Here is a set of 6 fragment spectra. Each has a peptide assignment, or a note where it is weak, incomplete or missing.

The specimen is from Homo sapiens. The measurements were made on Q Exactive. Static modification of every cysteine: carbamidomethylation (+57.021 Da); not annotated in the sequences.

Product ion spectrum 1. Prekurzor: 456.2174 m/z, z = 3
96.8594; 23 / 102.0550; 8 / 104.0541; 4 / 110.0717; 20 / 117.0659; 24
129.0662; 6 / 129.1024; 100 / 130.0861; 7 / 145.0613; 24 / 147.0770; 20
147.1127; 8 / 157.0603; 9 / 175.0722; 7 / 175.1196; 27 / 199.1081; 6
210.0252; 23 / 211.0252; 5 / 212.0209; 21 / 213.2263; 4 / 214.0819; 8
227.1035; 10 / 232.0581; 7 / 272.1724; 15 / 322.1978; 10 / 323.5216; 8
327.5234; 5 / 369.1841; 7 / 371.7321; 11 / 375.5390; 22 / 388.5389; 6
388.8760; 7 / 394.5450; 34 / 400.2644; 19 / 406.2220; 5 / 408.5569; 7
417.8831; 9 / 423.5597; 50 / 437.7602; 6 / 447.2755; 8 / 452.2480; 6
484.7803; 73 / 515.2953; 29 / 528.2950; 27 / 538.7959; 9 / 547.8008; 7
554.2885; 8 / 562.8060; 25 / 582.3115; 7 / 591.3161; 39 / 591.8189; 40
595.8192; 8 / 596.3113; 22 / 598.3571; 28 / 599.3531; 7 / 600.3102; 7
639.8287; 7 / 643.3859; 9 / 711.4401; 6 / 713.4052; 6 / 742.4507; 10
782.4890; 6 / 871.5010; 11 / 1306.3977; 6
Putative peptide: SGS(+79.97)SPEVKDKPR
Confidence: 85%
Not ruled out: SGSS(+79.97)PEVKDKPR [15%]
The site of the modification is ambiguous.
Chemical formula: C53H92N17O23P | Calculated mass: 1365.6290 Da
Fragment annotation, assuming the first: 175.1196 is y1, 272.1724 is y2, 400.2644 is y3, 515.2953 is y4, 643.3859 is y5, 322.1978 is y5^2+, 742.4507 is y6, 371.7321 is y6^2+, 871.5010 is y7, 484.7803 is y8^2+, 528.2950 is y9^2+, 145.0613 is b2, 562.8060 is y10-H3PO4^2+, 591.3161 is y11-H3PO4^2+, 214.0819 is b3-H3PO4, 117.0659 is a2, 423.5597 is prec-H3PO4^3+, 199.1081 is int. PE-CO, 227.1035 is int. PE, 102.0550 is imm(E), 591.8189 is y11-H3PO4^2+ isotope

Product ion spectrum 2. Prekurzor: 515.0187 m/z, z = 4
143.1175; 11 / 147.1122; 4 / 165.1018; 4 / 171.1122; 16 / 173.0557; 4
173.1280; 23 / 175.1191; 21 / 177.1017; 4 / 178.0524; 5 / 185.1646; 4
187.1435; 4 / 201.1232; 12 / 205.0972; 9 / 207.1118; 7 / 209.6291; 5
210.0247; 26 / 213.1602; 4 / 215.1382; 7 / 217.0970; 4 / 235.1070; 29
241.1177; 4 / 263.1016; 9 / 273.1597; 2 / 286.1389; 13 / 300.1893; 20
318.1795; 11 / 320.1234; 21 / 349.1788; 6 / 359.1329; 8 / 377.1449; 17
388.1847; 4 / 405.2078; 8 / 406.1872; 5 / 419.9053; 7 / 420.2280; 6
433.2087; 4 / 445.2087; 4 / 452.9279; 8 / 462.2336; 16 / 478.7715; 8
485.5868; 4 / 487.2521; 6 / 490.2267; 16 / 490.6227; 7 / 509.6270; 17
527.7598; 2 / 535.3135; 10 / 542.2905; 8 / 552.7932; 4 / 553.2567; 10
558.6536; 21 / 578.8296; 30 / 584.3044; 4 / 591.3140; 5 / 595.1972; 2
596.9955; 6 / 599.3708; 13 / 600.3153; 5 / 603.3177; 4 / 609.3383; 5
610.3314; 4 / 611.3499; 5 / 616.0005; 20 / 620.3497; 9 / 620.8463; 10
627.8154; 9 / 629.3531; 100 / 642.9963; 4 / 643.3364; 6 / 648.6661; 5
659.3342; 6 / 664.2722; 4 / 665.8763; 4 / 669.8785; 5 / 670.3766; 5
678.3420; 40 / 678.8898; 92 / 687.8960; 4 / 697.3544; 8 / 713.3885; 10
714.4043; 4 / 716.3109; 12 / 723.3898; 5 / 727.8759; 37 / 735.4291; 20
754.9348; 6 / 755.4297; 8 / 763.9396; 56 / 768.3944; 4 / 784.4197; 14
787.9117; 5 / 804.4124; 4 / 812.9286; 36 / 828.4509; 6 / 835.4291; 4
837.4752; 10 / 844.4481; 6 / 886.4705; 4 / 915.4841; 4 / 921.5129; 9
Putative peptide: IGDFGLVTSLKNDGKRT(+79.97)R
Confidence: 99%
Chemical formula: C85H146N27O30P | Calculated mass: 2056.0467 Da
Fragment annotation: 175.1191 is y1, 697.3544 is y5, 349.1788 is y5^2+, 527.7598 is y8^2+, 584.3044 is y9^2+, 627.8154 is y10^2+, 678.3420 is y11^2+, 727.8759 is y12^2+, 485.5868 is y12^3+, 784.4197 is y13^2+, 812.9286 is y14^2+, 542.2905 is y14^3+, 886.4705 is y15^2+, 591.3140 is y15^3+, 648.6661 is y17^3+, 171.1122 is b2, 286.1389 is b3, 433.2087 is b4, 490.2267 is b5, 603.3177 is b6, 599.3708 is y5-H3PO4, 300.1893 is y5-H3PO4^2+, 714.4043 is y6-H3PO4, 828.4509 is y7-H3PO4, 478.7715 is y8-H3PO4^2+, 535.3135 is y9-H3PO4^2+, 578.8296 is y10-H3PO4^2+, 629.3531 is y11-H3PO4^2+, 678.8898 is y12-H3PO4^2+, 735.4291 is y13-H3PO4^2+, 763.9396 is y14-H3PO4^2+, 804.4124 is y14-NH3^2+, 837.4752 is y15-H3PO4^2+, 143.1175 is a2, 405.2078 is a4, 462.2336 is a5, 173.0557 is int. GD, 173.1280 is int. VT-CO, 177.1017 is int. FG-CO, 185.1646 is int. LV-CO, 201.1232 is int. VT, 205.0972 is int. FG, 213.1602 is int. LV, 235.1070 is int. DF-CO, 263.1016 is int. DF, 318.1795 is int. FGL, 320.1234 is int. GDF, 377.1449 is int. GDFG

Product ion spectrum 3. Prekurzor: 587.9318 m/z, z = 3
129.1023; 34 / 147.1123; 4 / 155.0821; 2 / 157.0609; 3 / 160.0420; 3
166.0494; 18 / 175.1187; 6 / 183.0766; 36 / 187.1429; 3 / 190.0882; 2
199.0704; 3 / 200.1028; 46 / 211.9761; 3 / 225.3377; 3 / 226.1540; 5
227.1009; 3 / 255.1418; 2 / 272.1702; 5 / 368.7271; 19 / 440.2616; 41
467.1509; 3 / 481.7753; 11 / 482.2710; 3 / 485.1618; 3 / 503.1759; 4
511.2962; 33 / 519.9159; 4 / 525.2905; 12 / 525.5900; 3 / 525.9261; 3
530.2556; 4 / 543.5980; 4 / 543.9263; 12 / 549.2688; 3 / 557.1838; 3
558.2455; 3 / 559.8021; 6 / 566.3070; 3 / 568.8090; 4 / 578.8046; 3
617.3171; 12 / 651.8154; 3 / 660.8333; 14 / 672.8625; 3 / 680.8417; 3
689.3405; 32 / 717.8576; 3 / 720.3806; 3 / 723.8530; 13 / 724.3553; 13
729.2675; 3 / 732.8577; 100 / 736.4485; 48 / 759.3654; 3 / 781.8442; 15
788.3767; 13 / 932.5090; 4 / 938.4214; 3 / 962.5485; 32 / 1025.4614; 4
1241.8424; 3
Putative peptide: AQSGSDS(+79.97)SPEPKAPAPR
Confidence: 60%
Not ruled out: AQSGSDSS(+79.97)PEPKAPAPR [30%]; AQSGS(+79.97)DSSPEPKAPAPR [10%]
The site of the modification is ambiguous.
Fragment annotation, assuming the first: 175.1187 is y1, 272.1702 is y2, 440.2616 is y4, 511.2962 is y5, 736.4485 is y7, 368.7271 is y7^2+, 962.5485 is y9, 481.7753 is y9^2+, 525.2905 is y10^2+, 781.8442 is y15^2+, 200.1028 is b2, 255.1418 is y2-NH3, 559.8021 is y11-H3PO4^2+, 617.3171 is y12-H3PO4^2+, 660.8333 is y13-H3PO4^2+, 689.3405 is y14-H3PO4^2+, 732.8577 is y15-H3PO4^2+, 183.0766 is b2-NH3, 226.1540 is int. PK, 227.1009 is int. PE, 482.2710 is y9^2+ isotope

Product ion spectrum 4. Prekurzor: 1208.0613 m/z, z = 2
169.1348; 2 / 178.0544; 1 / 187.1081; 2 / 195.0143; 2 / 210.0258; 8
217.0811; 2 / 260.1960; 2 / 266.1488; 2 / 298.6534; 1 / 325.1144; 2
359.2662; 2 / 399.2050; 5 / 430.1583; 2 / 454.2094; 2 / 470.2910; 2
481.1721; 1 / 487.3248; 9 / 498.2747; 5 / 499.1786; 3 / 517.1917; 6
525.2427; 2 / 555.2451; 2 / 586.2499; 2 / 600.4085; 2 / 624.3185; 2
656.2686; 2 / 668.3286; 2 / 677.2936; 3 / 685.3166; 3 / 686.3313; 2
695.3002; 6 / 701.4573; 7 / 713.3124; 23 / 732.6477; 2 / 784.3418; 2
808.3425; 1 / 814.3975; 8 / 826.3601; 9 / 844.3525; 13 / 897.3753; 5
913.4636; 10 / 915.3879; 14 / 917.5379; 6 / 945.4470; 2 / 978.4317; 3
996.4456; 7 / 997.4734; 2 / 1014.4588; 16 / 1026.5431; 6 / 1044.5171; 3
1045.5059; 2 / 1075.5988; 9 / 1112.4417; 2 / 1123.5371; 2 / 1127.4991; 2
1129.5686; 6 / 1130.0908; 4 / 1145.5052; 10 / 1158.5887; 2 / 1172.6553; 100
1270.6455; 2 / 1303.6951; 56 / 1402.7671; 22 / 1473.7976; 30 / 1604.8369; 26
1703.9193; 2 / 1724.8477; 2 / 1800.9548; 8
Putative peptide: STSDGS(+79.97)PVMAVMPGTTDTIQVLK
Confidence: 60%
Not ruled out: S(+79.97)TSDGSPVMAVMPGTTDTIQVLK [25%]; STS(+79.97)DGSPVMAVMPGTTDTIQVLK [10%]
The site of the modification is ambiguous.
Fragment annotation, assuming the first: 260.1960 is y2, 359.2662 is y3, 487.3248 is y4, 600.4085 is y5, 701.4573 is y6, 917.5379 is y8, 1075.5988 is y10, 1172.6553 is y11, 1303.6951 is y12, 1402.7671 is y13, 1473.7976 is y14, 1604.8369 is y15, 1703.9193 is y16, 1800.9548 is y17, 1112.4417 is b11, 470.2910 is y4-NH3, 430.1583 is b5-H2O, 517.1917 is b6-H3PO4, 713.3124 is b8-H3PO4, 844.3525 is b9-H3PO4, 915.3879 is b10-H3PO4, 1014.4588 is b11-H3PO4, 1145.5052 is b12-H3PO4, 217.0811 is int. TD, 399.2050 is int. PVMA, 498.2747 is int. PVMAV

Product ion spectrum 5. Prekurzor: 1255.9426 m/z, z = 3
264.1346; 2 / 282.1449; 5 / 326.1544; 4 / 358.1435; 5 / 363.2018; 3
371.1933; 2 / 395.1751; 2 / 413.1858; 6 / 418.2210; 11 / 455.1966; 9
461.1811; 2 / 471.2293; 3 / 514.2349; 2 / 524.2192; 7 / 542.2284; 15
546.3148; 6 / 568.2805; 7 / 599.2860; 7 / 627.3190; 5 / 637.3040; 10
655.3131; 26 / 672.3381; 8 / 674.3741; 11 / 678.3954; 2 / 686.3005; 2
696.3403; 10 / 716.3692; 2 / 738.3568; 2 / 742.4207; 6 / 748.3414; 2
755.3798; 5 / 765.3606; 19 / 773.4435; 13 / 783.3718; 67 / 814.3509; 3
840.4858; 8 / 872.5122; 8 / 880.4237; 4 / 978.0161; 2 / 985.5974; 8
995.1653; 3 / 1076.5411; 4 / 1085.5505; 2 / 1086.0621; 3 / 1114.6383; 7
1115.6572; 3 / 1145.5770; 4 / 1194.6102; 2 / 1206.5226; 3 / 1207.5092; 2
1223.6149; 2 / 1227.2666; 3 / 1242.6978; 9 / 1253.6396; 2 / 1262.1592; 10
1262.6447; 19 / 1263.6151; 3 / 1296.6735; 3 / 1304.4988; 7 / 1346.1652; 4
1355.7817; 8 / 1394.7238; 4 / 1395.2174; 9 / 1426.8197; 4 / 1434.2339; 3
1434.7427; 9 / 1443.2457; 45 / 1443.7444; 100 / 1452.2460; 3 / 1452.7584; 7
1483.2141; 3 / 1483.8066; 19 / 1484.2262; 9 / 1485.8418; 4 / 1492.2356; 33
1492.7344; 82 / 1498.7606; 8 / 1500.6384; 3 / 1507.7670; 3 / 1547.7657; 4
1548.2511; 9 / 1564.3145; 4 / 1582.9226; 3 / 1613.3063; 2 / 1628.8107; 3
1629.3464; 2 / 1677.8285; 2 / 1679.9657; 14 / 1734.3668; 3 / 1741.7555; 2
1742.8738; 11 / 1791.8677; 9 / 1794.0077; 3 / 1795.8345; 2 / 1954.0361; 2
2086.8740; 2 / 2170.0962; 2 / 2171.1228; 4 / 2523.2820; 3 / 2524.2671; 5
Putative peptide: SPPMELQPPVS(+79.97)PQQSECNPVGALQELVVQKGWR
Confidence: 99%
Chemical formula: C161H258N45O53PS2 | Calculated mass: 3764.8056 Da
Fragment annotation: 418.2210 is y3, 546.3148 is y4, 674.3741 is y5, 773.4435 is y6, 872.5122 is y7, 985.5974 is y8, 1114.6383 is y9, 1242.6978 is y10, 1355.7817 is y11, 678.3954 is y11^2+, 1426.8197 is y12, 742.4207 is y13^2+, 1582.9226 is y14, 1679.9657 is y15, 840.4858 is y15^2+, 1794.0077 is y16, 1954.0361 is y17, 2170.0962 is y19, 1085.5505 is y19^2+, 2523.2820 is y22, 1492.2356 is y26^2+, 282.1449 is b3, 413.1858 is b4, 542.2284 is b5, 655.3131 is b6, 783.3718 is b7, 880.4237 is b8, 1076.5411 is b10, 2086.8740 is b18, 1253.6396 is y22-NH3^2+, 1394.7238 is y25-H3PO4^2+, 1443.2457 is y26-H3PO4^2+, 1483.2141 is y26-H2O^2+, 264.1346 is b3-H2O, 395.1751 is b4-H2O, 524.2192 is b5-H2O, 637.3040 is b6-H2O, 765.3606 is b7-H2O, 1145.5770 is b11-H3PO4, 514.2349 is a5, 627.3190 is a6, 755.3798 is a7, 326.1544 is int. PPM, 358.1435 is int. PME, 371.1933 is int. ELQ, 455.1966 is int. PPME, 461.1811 is int. PPVS(+79.97), 471.2293 is int. PMEL, 568.2805 is int. PPMEL, 599.2860 is int. PMELQ, 686.3005 is int. PPVS(+79.97)PQ, 696.3403 is int. PPMELQ, 1086.0621 is y19^2+ isotope, 1115.6572 is y9 isotope, 1395.2174 is y25-H3PO4^2+ isotope, 1443.7444 is y26-H3PO4^2+ isotope, 1492.7344 is y26^2+ isotope, 2171.1228 is y19 isotope, 2524.2671 is y22 isotope

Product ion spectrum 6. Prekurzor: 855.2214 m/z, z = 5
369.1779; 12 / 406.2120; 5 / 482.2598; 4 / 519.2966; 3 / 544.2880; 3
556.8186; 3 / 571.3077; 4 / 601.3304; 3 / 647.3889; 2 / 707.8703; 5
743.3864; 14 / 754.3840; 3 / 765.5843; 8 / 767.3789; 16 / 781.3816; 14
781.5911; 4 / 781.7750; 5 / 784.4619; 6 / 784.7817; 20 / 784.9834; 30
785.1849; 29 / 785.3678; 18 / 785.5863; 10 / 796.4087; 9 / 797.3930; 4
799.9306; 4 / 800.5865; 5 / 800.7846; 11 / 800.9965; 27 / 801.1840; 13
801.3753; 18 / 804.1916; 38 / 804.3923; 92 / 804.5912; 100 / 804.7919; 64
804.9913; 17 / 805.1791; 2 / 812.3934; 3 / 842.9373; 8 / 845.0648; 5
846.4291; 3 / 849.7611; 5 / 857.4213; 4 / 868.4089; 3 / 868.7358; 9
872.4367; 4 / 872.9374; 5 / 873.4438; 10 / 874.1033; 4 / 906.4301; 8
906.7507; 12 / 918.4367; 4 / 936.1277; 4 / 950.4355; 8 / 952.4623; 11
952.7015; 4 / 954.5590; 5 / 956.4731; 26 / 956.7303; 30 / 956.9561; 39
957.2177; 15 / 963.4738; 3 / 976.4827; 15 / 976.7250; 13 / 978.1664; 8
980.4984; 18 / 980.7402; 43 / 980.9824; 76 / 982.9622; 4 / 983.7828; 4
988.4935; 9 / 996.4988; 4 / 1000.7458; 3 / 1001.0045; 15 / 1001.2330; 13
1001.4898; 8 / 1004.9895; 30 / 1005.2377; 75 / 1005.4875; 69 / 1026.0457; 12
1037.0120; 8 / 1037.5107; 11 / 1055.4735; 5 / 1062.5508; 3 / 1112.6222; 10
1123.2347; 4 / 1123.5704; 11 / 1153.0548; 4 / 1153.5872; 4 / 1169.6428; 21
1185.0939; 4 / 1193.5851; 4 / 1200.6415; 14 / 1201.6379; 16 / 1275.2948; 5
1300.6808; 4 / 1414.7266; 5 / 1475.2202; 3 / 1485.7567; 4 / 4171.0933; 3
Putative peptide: unidentified